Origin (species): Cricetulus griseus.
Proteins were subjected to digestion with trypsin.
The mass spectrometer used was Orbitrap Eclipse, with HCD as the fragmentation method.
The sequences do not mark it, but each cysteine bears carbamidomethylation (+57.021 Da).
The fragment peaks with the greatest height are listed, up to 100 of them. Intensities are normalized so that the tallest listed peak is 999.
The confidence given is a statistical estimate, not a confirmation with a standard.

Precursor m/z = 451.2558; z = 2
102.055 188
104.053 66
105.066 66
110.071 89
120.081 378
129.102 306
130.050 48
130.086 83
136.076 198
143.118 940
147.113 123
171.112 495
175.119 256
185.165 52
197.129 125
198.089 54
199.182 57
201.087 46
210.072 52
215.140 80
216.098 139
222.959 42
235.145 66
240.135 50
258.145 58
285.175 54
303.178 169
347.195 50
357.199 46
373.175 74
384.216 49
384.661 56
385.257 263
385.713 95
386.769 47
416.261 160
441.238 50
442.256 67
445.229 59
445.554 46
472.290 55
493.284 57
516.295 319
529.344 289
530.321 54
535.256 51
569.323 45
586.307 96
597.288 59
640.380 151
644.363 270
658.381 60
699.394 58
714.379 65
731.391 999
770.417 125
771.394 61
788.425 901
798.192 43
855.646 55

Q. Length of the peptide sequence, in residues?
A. The peptide has 8 residues.

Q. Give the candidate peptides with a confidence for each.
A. LGSDLIQR [firm]

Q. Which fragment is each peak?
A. {"175.12": "y1", "303.18": "y2", "416.26": "y3", "529.34": "y4", "788.43": "y7", "171.11": "b2", "258.15": "b3", "373.18": "b4", "714.38": "y6-NH3", "357.20": "y6-H2O^2+", "770.42": "y7-H2O", "771.39": "y7-NH3", "385.71": "y7-H2O^2+", "240.14": "b3-H2O", "143.12": "a2", "442.26": "prec-H2O^2+"}

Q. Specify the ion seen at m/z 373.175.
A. The ion b4 accounts for m/z 373.175: the first 4 residues (LGSD), charge 1+.

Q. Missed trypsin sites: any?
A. No site was missed.

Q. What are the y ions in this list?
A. y1, y2, y3, y4 and y7.

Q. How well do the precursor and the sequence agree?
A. The expected m/z is 451.2587, making the error -6.5 ppm.